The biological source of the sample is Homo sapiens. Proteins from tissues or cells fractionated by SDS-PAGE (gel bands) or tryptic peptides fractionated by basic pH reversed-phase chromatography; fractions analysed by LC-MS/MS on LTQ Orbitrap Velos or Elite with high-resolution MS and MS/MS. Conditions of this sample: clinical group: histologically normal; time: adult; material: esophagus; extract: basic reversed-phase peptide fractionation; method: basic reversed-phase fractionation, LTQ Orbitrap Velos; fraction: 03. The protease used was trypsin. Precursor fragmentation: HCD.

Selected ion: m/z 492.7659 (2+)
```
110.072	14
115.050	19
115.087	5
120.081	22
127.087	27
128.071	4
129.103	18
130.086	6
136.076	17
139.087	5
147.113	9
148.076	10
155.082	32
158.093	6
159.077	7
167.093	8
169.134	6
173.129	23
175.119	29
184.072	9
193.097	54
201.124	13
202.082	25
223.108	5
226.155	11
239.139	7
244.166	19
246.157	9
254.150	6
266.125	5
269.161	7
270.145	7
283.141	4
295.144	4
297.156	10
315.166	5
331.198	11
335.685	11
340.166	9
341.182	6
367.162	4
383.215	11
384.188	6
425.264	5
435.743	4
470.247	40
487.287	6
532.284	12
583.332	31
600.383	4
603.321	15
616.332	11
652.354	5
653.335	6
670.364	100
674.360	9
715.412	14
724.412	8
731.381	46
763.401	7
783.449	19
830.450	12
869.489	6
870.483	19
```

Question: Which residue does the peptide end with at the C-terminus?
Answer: R, that is, arginine.

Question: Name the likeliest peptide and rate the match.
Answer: [+43.0058]-ASLSLSHAR (prob. 99%)

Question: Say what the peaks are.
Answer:
m/z 670.364: y6
m/z 470.247: y4
m/z 583.332: y5
m/z 175.119: y1
m/z 202.082: b2
m/z 173.129: internal SL-CO
m/z 870.483: y8
m/z 115.050: b1
m/z 783.449: y7
m/z 110.072: Imm-H
m/z 201.124: internal SL
m/z 335.685: y6++
m/z 383.215: y3
m/z 297.156: b3-H2O
m/z 246.157: y2
m/z 184.072: b2-H2O
m/z 158.093: y1-NH3
m/z 653.335: y6-NH3
m/z 384.188: b4-H2O
m/z 652.354: y6-H2O
m/z 315.166: b3
m/z 435.743: y8++

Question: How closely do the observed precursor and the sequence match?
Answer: The theoretical m/z is 492.7647, which gives an error of +2.4 ppm.

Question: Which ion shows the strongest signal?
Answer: m/z 670.364 is y6: the last 6 residues (SLSHAR), charge 1+.

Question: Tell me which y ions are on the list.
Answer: y1, y2, y3, y4, y5, y6, y7 and y8.

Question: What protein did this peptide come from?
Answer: D-glutamate cyclase, mitochondrial (DGLUCY, Q7Z3D6), residues 323 to 331.